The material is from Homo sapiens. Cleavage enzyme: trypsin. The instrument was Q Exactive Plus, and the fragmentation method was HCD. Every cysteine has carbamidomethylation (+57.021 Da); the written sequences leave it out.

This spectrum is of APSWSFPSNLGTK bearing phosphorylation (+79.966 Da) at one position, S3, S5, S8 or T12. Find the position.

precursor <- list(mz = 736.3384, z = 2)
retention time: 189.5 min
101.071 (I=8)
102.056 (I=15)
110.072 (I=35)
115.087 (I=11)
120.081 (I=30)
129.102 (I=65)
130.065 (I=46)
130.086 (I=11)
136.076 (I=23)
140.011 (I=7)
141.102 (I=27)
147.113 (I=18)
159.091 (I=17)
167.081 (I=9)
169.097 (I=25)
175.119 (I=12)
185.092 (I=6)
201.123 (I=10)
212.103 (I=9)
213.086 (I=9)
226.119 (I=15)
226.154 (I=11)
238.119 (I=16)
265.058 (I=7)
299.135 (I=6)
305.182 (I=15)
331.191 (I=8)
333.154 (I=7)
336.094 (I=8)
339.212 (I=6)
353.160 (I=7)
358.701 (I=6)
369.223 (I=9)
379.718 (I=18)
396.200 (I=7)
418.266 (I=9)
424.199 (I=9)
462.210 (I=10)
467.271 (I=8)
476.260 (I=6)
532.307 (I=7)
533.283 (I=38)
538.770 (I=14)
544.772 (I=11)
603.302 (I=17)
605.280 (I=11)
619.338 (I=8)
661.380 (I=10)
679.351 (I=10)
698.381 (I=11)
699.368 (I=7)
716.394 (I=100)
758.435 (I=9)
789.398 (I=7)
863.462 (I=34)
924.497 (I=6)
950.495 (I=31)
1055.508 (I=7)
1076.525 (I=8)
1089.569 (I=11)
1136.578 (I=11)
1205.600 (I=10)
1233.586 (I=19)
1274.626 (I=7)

The site is S3, and the peptide is written APS(+79.97)WSFPSNLGTK. The evidence from b3 at 336.094, y9 at 950.495 and y10 at 1136.578 fits S3 and not S5. Localization to S3 is in line with y7 at 716.394, y8 at 863.462 and y9 at 950.495; localization to S8 is not. The ion evidence from y7 at 716.394, y8 at 863.462 and y9 at 950.495 matches a modified S3 and not a modification on T12.

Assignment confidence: 0.99
Peak labels:
* 716.39 = y7
* 129.10 = y1-H2O
* 863.46 = y8
* 950.50 = y9
* 120.08 = immonium F
* 141.10 = a2
* 169.10 = b2
* 147.11 = y1
* 603.30 = y11-H3PO4++
* 159.09 = immonium W
* 238.12 = b3-H3PO4
* 305.18 = y3
* 130.09 = y1-NH3
* 698.38 = y7-H2O
* 1136.58 = y10
* 1205.60 = y11-H3PO4
* 418.27 = y4
* 167.08 = int(PS-H2O)
* 424.20 = b4-H3PO4
* 336.09 = b3
* 619.34 = y6
* 265.06 = int(PS(+79.97))
* 532.31 = y5
* 699.37 = y7-NH3
* 299.14 = int(PSN)
* 358.70 = y7++
* 185.09 = int(PS)